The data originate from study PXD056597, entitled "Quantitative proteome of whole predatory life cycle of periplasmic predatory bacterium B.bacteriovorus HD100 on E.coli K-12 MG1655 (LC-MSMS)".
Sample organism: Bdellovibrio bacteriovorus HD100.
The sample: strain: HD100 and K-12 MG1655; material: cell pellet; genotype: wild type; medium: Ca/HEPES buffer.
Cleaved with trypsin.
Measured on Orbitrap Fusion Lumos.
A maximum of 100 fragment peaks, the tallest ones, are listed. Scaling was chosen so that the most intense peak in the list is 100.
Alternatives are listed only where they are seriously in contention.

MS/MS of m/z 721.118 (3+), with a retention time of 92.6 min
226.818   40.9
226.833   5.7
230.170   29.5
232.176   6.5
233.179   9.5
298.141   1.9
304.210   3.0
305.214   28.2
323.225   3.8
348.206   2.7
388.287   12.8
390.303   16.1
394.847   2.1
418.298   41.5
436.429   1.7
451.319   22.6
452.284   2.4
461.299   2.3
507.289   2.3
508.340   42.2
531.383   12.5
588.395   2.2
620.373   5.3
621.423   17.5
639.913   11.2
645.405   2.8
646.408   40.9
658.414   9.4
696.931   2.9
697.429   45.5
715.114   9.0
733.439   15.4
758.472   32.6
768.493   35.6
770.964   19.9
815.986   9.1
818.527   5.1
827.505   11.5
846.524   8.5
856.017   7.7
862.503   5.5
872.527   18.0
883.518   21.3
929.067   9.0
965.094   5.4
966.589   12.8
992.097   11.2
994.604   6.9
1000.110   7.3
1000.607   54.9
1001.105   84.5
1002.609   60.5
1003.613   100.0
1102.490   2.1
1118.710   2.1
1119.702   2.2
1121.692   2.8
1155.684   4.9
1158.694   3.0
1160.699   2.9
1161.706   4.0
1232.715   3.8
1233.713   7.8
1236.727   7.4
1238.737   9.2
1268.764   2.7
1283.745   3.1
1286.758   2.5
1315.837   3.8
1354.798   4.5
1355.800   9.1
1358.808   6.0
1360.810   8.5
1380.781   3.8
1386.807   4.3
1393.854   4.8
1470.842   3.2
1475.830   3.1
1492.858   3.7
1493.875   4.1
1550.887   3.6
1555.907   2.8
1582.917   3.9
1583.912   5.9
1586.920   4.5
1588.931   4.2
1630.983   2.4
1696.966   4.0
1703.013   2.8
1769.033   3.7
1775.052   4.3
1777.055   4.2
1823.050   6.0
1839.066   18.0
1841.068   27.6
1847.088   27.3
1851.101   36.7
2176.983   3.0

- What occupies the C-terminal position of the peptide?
  The residue is lysine (K).

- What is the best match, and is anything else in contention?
  [TMTpro]-ILDSIK[TMTpro]DFLGK[TMTpro]
Posterior probability: 99%

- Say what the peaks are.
  y1 at 451.319 | y2 at 508.340 | y3 at 621.423 | y4 at 768.493 | y5 at 883.518 | y6++ at 658.414 | y8++ at 758.472 | y9++ at 815.986 | y10++ at 872.527 | b1 at 418.298 | b2 at 531.383 | b3 at 646.408 | b4 at 733.439 | b5 at 846.524 | b6++ at 639.913 | b7 at 1393.854 | b7++ at 697.429 | b8++ at 770.964 | b9++ at 827.505 | b10++ at 856.017 | a1 at 390.303 | a5 at 818.527 | precursor-H2O+++ at 715.114 | tag ion at 305.214

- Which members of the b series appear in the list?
  b1, b2, b3, b4, b5, b6, b7, b8, b9 and b10.

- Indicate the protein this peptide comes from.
  Stress response protein (yhbH, Q6MR69), residues 353 to 363.

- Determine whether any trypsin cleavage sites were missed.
  The enzyme failed to cut after K6, giving a count of 1.